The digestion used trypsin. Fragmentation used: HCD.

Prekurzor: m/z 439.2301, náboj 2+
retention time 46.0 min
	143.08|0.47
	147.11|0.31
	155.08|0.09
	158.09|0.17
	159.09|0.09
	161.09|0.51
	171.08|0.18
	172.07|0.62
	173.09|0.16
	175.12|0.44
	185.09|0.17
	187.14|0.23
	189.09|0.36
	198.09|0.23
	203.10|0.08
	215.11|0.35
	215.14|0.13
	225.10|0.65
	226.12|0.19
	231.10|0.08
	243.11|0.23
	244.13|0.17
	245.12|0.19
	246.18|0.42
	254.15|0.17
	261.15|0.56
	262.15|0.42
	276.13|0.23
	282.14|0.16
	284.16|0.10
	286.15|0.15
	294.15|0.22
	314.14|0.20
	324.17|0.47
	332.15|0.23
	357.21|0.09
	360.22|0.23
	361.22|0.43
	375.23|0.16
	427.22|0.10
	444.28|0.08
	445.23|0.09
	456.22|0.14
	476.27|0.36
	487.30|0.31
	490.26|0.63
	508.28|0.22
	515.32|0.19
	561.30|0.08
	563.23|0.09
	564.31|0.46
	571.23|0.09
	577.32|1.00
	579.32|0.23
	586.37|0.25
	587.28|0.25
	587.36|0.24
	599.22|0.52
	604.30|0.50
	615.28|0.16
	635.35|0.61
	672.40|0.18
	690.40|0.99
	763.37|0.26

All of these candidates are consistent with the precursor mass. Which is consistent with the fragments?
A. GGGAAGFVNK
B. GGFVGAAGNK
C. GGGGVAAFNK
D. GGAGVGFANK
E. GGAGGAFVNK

GGGAAGFVNK, labeled A. b and y ions matched to peaks: 7 for A, 2 for B, 3 for C, 4 for D and 5 for E.

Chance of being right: 99%
Marked peaks: 147.11 [y(1)]; 172.07 [b(3)]; 215.11 [a(4)]; 225.10 [b(4)-H2O]; 243.11 [b(4)]; 244.13 [y(2)-NH3]; 261.15 [y(2)]; 276.13 [AGF internal]; 360.22 [y(3)]; 490.26 [y(4)-NH3]; 564.31 [y(5)]; 635.35 [y(6)]